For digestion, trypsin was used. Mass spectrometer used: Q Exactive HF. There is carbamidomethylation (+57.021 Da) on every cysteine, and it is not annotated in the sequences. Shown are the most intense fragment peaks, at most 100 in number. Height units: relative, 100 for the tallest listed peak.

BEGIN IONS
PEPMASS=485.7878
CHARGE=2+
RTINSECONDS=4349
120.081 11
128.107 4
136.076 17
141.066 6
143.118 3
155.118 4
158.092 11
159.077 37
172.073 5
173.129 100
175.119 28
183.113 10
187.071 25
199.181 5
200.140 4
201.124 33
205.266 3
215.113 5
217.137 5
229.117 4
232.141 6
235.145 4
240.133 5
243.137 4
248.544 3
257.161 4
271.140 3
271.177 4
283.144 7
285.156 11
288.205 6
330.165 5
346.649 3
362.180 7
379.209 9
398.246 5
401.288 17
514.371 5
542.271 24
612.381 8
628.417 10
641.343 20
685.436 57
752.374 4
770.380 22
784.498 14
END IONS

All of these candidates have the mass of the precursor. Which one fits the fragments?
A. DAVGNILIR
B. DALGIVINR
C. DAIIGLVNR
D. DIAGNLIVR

The answer is A, DAVGNILIR.

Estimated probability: 0.99
Annotated peaks: y1+ at 175.119, y2+ at 288.205, y3+ at 401.288, y4+ at 514.371, y5+ at 628.417, y6+ at 685.436, y7+ at 784.498, b2+ at 187.071, y1-NH3+ at 158.092, y2-NH3+ at 271.177, a2+ at 159.077, int VGN at 271.140, int GNI at 285.156
Another precursor seems to contribute: SLEVYFGR (2+, m/z 485.75): b2+ at 201.124, y2+ at 232.141, b3+ at 330.165, y3+ at 379.209, y4+ at 542.271, y5+ at 641.343, y6+ at 770.380